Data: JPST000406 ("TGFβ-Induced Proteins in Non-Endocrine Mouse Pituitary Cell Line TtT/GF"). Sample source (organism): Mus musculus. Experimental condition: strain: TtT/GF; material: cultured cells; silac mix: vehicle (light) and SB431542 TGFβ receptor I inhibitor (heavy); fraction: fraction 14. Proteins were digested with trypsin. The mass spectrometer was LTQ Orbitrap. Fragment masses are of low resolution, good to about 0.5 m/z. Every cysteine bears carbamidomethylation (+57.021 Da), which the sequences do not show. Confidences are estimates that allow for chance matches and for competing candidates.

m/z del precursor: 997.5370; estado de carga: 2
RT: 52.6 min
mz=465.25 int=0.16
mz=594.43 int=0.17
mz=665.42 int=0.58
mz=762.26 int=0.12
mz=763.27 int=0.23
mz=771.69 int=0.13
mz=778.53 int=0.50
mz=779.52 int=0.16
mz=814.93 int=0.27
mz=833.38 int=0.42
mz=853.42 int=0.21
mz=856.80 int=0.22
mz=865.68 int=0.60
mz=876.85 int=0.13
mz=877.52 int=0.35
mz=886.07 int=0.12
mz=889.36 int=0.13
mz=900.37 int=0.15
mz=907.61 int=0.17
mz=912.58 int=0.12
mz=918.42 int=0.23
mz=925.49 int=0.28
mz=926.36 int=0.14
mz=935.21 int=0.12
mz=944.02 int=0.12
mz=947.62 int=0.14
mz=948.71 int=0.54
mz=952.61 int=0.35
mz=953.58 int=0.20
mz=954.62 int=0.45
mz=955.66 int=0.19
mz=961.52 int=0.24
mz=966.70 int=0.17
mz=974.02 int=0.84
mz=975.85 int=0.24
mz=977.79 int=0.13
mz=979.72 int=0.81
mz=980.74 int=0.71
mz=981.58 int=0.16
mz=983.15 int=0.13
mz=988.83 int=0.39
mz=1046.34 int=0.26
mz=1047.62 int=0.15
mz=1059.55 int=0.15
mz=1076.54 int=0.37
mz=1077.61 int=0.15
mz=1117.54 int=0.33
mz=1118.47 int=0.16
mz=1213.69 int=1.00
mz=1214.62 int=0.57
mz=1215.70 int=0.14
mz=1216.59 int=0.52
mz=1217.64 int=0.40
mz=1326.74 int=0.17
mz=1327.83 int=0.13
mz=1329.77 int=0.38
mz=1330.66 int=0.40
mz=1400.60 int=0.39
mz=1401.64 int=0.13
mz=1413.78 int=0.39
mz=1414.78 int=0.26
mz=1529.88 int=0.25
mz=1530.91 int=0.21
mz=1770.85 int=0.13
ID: TYTSQSIHQAVIAEQLAK[+6.0201]
Confidence: 99%
Also possible: none
Molecular formula: C81[13C]6H142N24O29 | Precursor mass error: +0.9 ppm | Share of listed intensity explained: 59% | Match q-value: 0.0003 | From protein: Conserved oligomeric Golgi complex subunit 5 (Cog5, Q8C0L8) | Location: 46-63 | Species: Mus musculus | Precursor neutral mass: 1993.059 Da
Assignments:
465.25	y4
594.43	y5
665.42	y6
763.27	b7-H2O
771.69	y14^2
778.53	y7
779.52	y7 13C
814.93	y15^2
865.68	y16^2
877.52	y8
886.07	b16^2
900.37	b8-H2O
918.42	b8
948.71	y9
988.83	precursor-H2O^2
1046.34	b9
1059.55	y10-NH3
1076.54	y10
1077.61	y10 13C
1117.54	b10
1118.47	b10 13C
1213.69	y11
1214.62	y11 13C
1216.59	b11
1217.64	b11 13C
1326.74	y12
1327.83	y12 13C
1329.77	b12
1400.60	b13
1401.64	b13 13C
1413.78	y13
1414.78	y13 13C
1529.88	b14
1530.91	b14 13C
1770.85	b16